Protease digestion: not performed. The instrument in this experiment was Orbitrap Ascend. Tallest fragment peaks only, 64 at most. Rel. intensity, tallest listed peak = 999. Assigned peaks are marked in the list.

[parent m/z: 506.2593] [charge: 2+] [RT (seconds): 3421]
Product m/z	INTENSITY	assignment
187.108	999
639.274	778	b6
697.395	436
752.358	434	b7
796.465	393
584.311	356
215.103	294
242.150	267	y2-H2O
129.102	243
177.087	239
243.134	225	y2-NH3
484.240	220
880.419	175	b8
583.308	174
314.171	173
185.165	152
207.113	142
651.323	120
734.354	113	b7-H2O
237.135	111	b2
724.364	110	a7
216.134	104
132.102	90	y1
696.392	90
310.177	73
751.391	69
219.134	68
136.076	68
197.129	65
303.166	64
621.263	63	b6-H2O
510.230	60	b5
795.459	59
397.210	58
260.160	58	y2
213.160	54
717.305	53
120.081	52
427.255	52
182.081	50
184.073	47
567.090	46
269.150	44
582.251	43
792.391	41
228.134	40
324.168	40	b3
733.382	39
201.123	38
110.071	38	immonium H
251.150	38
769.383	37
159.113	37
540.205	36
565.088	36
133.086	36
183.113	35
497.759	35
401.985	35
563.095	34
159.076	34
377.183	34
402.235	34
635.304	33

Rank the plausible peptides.
VHSGEELQL
Probability correct: 0.99
Apparently also in the isolation window: DVVIVSSKY (2+), giving 182.081 is y1; 215.103 is b2; 310.177 is y2; 314.171 is b3; 397.210 is y3; 427.255 is b4; 484.240 is y4; 583.308 is y5; 696.392 is y6; 795.459 is y7